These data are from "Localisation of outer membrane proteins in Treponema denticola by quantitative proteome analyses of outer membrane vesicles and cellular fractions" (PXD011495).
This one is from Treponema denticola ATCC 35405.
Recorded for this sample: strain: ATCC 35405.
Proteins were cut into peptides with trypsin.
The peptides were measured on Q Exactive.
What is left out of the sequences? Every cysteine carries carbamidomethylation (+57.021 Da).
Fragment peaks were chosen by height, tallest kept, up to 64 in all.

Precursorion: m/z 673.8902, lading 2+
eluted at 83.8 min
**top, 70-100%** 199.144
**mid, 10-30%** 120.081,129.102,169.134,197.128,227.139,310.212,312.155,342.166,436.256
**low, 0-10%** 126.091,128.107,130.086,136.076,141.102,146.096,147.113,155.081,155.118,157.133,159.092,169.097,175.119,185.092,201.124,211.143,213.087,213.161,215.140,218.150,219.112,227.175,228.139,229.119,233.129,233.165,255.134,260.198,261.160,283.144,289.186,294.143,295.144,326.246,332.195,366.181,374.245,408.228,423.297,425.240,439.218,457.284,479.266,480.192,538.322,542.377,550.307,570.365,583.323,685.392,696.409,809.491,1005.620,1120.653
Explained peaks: 147.113 y_1 | 218.150 y_2 | 289.186 y_3 | 436.256 y_4 | 583.323 y_5 | 696.409 y_6 | 809.491 y_7 | 1005.620 y_9 | 227.139 b_2 | 342.166 b_3 | 439.218 b_4 | 129.102 y_1-H2O | 130.086 y_1-NH3 | 201.124 y_2-NH3 | 199.144 a_2 | 169.134 internal-PV-CO | 185.092 internal-DP-CO | 197.128 internal-PV | 213.087 internal-DP | 213.161 internal-VI | 219.112 internal-FA | 227.175 internal-IL | 229.119 internal-LD | 233.165 internal-LF-CO | 261.160 internal-LF | 295.144 internal-FF | 310.212 internal-PVI | 312.155 internal-DPV | 326.246 internal-VIL | 366.181 internal-FFA | 374.245 internal-ILF | 408.228 internal-LFF | 423.297 internal-PVIL | 425.240 internal-LDPV | 479.266 internal-LFFA | 570.365 internal-PVILF | 120.081 Imm-F
Proposed sequence: [Delta:H(2)C(2)]-SLDPVILFFAAK, 0.85
Modifications: an acetaldehyde adduct on the N-terminus; Monoisotopic mass: 1345.7646 Da; Explained intensity: 86%; Bonds covered: 10 of 11; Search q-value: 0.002; Protein's organism: Treponema denticola; Measured neutral mass: 1345.766 Da; Residues the ladder does not order: S1-L2